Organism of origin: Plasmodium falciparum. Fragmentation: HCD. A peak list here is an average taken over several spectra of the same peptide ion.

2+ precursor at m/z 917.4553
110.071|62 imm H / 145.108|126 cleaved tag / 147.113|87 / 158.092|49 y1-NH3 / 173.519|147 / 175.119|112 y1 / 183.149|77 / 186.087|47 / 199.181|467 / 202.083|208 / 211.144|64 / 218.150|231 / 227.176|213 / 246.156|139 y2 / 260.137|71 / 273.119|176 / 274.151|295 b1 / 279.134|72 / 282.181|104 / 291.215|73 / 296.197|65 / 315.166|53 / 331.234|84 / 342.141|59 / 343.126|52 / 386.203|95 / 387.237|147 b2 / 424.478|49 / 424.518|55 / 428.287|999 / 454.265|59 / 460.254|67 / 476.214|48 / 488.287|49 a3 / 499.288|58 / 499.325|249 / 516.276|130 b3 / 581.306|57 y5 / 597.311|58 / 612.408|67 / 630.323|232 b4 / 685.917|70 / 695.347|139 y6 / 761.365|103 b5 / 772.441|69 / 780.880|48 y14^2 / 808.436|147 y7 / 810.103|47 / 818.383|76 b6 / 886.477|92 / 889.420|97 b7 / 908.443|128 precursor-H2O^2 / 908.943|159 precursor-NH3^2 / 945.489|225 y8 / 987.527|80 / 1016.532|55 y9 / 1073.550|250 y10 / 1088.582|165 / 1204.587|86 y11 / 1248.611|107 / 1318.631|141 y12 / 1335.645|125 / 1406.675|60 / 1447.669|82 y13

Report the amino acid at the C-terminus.
Arginine, symbol R.

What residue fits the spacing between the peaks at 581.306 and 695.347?
A residue mass of 114.043, that of asparagine (N), matches the observed gap of 114.041.

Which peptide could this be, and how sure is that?
[iTRAQ4plex]-EIENMGAHLNAYTAR (prob. 0.99)

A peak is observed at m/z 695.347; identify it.
The peak at m/z 695.347 is the ion y6, which here means the last 6 residues (NAYTAR), charge 1+.